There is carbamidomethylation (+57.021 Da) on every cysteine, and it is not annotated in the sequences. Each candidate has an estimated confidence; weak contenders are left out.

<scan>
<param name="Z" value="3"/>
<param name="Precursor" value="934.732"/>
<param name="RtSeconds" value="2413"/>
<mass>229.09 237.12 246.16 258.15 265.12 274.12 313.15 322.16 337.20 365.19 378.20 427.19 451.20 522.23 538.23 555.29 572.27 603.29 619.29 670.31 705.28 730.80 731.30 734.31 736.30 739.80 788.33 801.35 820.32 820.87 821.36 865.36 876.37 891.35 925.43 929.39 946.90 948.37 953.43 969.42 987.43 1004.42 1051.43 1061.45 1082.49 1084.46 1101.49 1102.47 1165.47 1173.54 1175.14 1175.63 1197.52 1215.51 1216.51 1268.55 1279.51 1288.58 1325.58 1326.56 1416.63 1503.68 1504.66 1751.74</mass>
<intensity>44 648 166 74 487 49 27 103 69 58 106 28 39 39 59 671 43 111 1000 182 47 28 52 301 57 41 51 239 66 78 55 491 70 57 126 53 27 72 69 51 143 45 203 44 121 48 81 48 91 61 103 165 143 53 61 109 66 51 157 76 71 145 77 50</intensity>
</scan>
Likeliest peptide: TYICSEKAEDAGPTNNWMDPAEM[Oxidation]R
Confidence: 0.99
Modified residues: oxidation on M23 | Calculated mass: 2801.1731 Da | Intensity explained: 73% | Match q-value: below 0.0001 | Protein match: Phosphoenolpyruvate carboxykinase [GTP] (pckG, Q0RCJ7) | Residues: 87-110 | Protein's organism: Frankia alni | Order not fixed by the main ion series: T1-Y2, S5-A8, P13-T14, M23-R24
Peak labels:
229.09  NN internal
237.12  a2
258.15  y2-CH4SO
265.12  b2
274.12  IC internal
313.15  PTN internal
322.16  y2
378.20  b3
427.19  PTNN internal
451.20  y3
522.23  y4
538.23  b4
555.29  y5-CH4SO
619.29  y5
670.31  y6-CH4SO
730.80  y12-NH3^2+
734.31  y6
736.30  b6-H2O
801.35  y7-CH4SO
865.36  y7
876.37  b16^2+
953.43  b8
969.42  b17^2+
987.43  y8-CH4SO
1051.43  y8
1082.49  b9
1165.47  y9
1197.52  b10
1215.51  y10-CH4SO
1216.51  y10-CH4SO isotope
1268.55  b11
1279.51  y10
1325.58  b12
1751.74  b16

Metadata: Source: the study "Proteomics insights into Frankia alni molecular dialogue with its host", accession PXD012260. This sample is of Frankia alni ACN14a origin. Recorded for this sample: strain: ACN14a. enzyme=trypsin. Instrument for these spectra: Q Exactive.